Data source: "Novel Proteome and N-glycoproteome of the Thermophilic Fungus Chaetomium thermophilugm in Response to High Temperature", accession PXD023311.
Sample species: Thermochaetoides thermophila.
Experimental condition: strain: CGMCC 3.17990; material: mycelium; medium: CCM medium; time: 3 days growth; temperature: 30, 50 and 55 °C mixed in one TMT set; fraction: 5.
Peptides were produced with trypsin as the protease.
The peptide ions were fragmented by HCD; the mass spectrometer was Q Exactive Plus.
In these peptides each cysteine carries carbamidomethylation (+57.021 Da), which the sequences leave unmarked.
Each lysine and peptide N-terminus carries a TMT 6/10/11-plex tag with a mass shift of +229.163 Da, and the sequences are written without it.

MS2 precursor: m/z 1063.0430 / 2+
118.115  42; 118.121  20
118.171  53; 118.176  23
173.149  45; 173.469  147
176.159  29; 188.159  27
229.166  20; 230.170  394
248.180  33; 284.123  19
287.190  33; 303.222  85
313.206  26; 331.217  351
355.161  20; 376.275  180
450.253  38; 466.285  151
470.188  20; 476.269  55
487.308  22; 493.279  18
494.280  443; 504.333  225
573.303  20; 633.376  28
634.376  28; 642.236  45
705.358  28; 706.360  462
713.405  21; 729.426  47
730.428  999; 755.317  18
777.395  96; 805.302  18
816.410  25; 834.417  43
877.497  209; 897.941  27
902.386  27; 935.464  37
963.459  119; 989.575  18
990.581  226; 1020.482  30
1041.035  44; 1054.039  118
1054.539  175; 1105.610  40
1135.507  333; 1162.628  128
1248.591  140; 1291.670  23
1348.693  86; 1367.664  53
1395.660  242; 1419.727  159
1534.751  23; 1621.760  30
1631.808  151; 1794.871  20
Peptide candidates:
  TYPDAGEGDLFPEQK, 0.99
PTMs: only the fixed ones; Elemental formula: C90[13C]8H147N19[15N]2O31; Precursor error: -3.1 ppm; Explained intensity: 88%; Bond coverage: 14 of 14; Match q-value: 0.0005; Stretches of unproven order: none
Labelled peaks: 230.170 tag ion; 284.123 int. PDA; 303.222 a1; 331.217 b1; 355.161 int. PEQ; 376.275 y1; 466.285 a2; 470.188 int. PDAGE; 476.269 b2-H2O; 487.308 y2-NH3; 494.280 b2; 504.333 y2; 573.303 y8-NH3 2+; 633.376 y3; 706.360 b4; 713.405 y4-NH3; 730.428 y4; 777.395 b5; 816.410 y13 2+; 834.417 b6; 877.497 y5; 897.941 y14 2+; 935.464 a7; 963.459 b7; 990.581 y6; 1020.482 b8; 1054.039 precursor-H2O 2+; 1054.539 precursor-NH3 2+; 1105.610 y7; 1135.507 b9; 1162.628 y8; 1248.591 b10; 1291.670 y9; 1348.693 y10; 1367.664 a11; 1395.660 b11; 1419.727 y11; 1534.751 y12; 1621.760 b13; 1631.808 y13; 1794.871 y14